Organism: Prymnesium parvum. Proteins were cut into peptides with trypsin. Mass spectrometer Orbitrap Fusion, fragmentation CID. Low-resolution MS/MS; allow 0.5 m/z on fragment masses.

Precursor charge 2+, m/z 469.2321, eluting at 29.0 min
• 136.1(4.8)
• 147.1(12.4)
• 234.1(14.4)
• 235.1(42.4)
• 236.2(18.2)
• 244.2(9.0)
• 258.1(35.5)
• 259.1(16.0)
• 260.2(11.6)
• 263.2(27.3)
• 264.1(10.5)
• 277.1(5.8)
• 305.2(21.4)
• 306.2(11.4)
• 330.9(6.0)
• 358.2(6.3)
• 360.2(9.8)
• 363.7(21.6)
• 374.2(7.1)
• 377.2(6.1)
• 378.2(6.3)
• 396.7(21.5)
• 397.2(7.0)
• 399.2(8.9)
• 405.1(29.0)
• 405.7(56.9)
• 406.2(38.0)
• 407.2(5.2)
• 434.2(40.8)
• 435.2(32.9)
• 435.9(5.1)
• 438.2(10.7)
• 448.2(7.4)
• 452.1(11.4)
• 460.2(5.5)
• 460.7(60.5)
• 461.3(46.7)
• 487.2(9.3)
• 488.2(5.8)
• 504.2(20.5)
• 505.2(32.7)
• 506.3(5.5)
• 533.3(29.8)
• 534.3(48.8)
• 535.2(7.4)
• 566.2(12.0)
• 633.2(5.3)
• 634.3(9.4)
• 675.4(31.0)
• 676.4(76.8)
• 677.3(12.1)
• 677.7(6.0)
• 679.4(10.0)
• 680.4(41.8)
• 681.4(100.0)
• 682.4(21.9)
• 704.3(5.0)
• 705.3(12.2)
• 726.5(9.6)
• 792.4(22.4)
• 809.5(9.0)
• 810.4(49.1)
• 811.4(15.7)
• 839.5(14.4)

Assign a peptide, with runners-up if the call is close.
GAEFVEASK [99%]

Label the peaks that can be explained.
147.1 → y1
234.1 → y2
258.1 → b3
305.2 → y3
377.2 → a4
405.1 → b4
405.7 → y7++
434.2 → y4
460.2 → precursor-H2O++
504.2 → b5
533.3 → y5
633.2 → b6
680.4 → y6
704.3 → b7
792.4 → y7-NH3
809.5 → y7